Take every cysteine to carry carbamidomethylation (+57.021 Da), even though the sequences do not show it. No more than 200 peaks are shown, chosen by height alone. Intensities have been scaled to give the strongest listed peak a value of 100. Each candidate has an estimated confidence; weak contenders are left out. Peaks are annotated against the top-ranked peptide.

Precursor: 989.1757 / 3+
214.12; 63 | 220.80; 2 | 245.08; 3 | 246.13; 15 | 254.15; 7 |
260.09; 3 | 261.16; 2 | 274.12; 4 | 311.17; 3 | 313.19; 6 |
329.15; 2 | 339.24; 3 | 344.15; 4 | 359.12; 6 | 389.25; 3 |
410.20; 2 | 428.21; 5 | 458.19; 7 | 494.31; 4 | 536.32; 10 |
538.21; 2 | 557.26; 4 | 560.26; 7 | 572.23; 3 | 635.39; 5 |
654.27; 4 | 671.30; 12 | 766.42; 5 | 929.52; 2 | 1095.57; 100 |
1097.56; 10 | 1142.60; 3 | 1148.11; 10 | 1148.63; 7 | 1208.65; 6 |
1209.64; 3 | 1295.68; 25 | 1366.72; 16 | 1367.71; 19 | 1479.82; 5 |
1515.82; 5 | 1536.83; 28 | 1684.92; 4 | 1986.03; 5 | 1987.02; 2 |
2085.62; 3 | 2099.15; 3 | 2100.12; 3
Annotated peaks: b2 at 214.12; int DE at 245.08; y3 at 261.16; int NPV at 311.17; b3 at 313.19; int NVD at 329.15; int DEN at 359.12; y4 at 389.25; b4-18 at 410.20; b4 at 428.21; int NVDE at 458.19; y5 at 536.32; b5 at 557.26; int PTMMV at 560.26; y6 at 635.39; b6-17 at 654.27; b6 at 671.30; y7 at 766.42; y10 at 1095.57; y22^2 at 1148.11; y11 at 1208.65; y12 at 1295.68; y13 at 1366.72; y26-18^2 at 1367.71; y14 at 1479.82; y15 at 1536.83; y19 at 1986.03
Best hit: VNVDENPVISNTFGIASIPTMMVFKGGK
ID confidence: 0.99
Modifications: none
Molecular formula: C132H213N33O40S2
Backbone bonds with an ion: 17 of 27
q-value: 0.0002
Taxon: Nitrososphaera viennensis
Order not shown by the fragments: V1-N2, P7-I9, S10-F13, P19-M21, G26-K28

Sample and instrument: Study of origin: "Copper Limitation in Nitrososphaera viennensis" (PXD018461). The sample is from Nitrososphaera viennensis EN76. Conditions of this sample: strain: EN76; material: cells; treatment: copper limitation (TETA chelator); time: 13 days; extract: TRIzol protein extract. Digestion of the proteins employed trypsin. Instrument | Q Exactive Plus. Fragments with a clear isotope pattern were recalculated as singly charged ions.